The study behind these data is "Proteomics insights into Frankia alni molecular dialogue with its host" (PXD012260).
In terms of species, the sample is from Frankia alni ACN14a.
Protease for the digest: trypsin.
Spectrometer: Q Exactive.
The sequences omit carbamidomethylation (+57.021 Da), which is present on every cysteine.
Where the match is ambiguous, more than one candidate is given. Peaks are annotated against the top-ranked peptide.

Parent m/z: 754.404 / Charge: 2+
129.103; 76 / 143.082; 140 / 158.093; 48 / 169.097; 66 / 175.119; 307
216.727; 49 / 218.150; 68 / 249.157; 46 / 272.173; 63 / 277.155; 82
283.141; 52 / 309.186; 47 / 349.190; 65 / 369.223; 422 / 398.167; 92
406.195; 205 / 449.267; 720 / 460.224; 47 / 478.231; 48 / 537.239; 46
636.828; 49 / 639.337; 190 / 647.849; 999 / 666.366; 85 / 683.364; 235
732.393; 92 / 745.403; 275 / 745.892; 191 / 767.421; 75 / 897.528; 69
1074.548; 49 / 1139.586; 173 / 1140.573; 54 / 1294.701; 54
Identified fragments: 647.849 (y12++), 449.267 (y8++), 369.223 (y3+), 175.119 (y1+), 745.403 (p-H2O++), 683.364 (y13++), 745.892 (p-NH3++), 639.337 (y12-NH3++), 1139.586 (b12+), 143.082 (b2+), 398.167 (internal-PNAD), 666.366 (y6-NH3+), 767.421 (y7-NH3+), 897.528 (y8+), 169.097 (internal-AP), 272.173 (y2+), 1294.701 (y12+), 283.141 (internal-APN), 158.093 (y1-NH3+)
Top hit: AAAPNADLTGTRPPR
Match probability: 0.90
PTMs: none | Explained intensity: 81% | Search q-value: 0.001 | Precursor neutral mass: 1506.793 Da | Residues the ladder does not order: P4-D7, L8-R12